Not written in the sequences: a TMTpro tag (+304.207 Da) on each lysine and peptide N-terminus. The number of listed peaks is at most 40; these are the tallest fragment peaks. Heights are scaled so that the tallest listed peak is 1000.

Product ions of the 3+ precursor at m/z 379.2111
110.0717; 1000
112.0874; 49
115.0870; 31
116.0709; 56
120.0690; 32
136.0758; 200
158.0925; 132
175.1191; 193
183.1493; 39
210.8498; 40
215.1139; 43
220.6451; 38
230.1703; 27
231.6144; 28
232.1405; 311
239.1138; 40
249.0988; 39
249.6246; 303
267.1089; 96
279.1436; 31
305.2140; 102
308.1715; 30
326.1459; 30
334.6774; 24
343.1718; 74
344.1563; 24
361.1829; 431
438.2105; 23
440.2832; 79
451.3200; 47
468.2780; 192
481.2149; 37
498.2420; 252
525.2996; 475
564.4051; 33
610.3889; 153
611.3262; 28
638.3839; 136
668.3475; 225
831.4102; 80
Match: YGLHEGR
Match probability: 99%
Formula: C44[13C]7H79N13[15N]2O14
Mass error: +0.7 ppm
Intensity explained: 90%
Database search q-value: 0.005
From protein: Tenascin-X (TNXB, P22105)
Observed mass: 1134.611 Da
Specificity: one end was not made by the enzyme
Ion assignments: 110.0717 [Imm-H] | 112.0874 [Imm-R-17] | 136.0758 [Imm-Y] | 158.0925 [y1-17] | 175.1191 [y1] | 215.1139 [y2-17] | 232.1405 [y2] | 239.1138 [HE-28 internal] | 249.0988 [HE-18 internal] | 249.6246 [y4(2+)] | 267.1089 [HE internal] | 305.2140 [whole tag] | 308.1715 [GLH internal] | 334.6774 [y6(2+)] | 343.1718 [y3-18] | 344.1563 [y3-17] | 361.1829 [y3] | 440.2832 [a1] | 468.2780 [b1] | 481.2149 [y4-17] | 498.2420 [y4] | 525.2996 [b2] | 610.3889 [a3] | 611.3262 [y5] | 638.3839 [b3] | 668.3475 [y6]

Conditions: Species sampled: Homo sapiens. The digesting enzyme was trypsin. Acquired on Q Exactive HF-X. The peak lists were processed by MaxQuant, which moves fragments of known charge to their 1+ m/z.